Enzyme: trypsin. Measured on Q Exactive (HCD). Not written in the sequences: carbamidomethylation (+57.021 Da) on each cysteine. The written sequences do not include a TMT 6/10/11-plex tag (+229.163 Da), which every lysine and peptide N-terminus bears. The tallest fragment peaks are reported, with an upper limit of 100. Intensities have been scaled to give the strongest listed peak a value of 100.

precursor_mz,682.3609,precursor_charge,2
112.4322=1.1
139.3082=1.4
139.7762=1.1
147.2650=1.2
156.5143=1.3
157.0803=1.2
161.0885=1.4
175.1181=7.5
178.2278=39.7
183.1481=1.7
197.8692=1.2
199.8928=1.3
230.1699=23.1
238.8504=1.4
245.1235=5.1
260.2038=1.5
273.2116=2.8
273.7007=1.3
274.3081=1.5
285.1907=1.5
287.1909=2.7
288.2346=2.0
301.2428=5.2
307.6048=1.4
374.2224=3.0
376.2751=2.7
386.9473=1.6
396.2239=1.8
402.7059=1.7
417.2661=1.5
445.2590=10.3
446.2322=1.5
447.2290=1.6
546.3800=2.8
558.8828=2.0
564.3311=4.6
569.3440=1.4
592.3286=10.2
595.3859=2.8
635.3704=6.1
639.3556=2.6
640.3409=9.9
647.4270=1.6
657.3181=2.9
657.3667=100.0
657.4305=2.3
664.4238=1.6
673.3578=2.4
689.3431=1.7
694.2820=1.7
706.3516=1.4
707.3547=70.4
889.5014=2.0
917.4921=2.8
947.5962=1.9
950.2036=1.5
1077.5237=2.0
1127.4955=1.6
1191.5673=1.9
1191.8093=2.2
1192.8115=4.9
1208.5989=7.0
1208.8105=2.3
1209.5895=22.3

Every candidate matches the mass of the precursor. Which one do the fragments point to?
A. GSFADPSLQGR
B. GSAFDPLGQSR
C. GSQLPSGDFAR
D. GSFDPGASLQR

Pick B, GSAFDPLGQSR. The number of matched b and y ions is 7 for A, 10 for B, 4 for C and 4 for D.

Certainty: firm
Peaks accounted for:
mz,ion
175.12,y1
230.17,cleaved tag
245.12,y2-NH3
287.19,b1
374.22,b2
396.22,int. PLGQ
417.27,a3
445.26,b3
447.23,y4
564.33,a4
592.33,b4
639.36,y6-H2O
640.34,y6-NH3
657.37,y6
673.36,parent-H2O²⁺
689.34,b5-H2O
707.35,b5
889.50,a7
917.49,b7
1077.52,y10